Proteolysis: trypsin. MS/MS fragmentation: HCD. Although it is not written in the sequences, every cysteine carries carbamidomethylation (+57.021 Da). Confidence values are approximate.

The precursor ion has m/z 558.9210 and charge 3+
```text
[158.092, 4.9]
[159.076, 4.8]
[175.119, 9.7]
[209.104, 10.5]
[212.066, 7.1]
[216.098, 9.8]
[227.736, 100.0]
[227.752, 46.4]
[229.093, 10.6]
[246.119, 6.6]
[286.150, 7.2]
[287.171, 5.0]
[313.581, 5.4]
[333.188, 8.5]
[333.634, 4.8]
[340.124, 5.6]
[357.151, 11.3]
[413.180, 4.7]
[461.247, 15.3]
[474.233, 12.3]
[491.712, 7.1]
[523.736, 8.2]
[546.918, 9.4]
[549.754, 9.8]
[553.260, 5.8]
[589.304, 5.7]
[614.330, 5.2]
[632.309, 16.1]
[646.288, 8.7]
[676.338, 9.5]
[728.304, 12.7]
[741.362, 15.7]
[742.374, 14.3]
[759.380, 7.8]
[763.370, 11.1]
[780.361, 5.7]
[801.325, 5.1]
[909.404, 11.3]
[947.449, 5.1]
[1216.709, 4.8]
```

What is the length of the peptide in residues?
It contains 15 residues.

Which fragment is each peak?
- y1, 175.12
- y3, 333.19
- y4, 461.25
- y5, 589.30
- y6, 676.34
- y7, 763.37
- y9, 947.45
- y9++, 474.23
- b6, 728.30
- b7++, 413.18
- y1-NH3, 158.09
- y5-H2O++, 286.15

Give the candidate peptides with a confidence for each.
VTCHTEPSSSQQSAR 0.99

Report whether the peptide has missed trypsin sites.
No, none.

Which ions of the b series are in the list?
b6 and b7.

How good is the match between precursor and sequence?
We calculate m/z 558.9215, so the error is -0.9 ppm.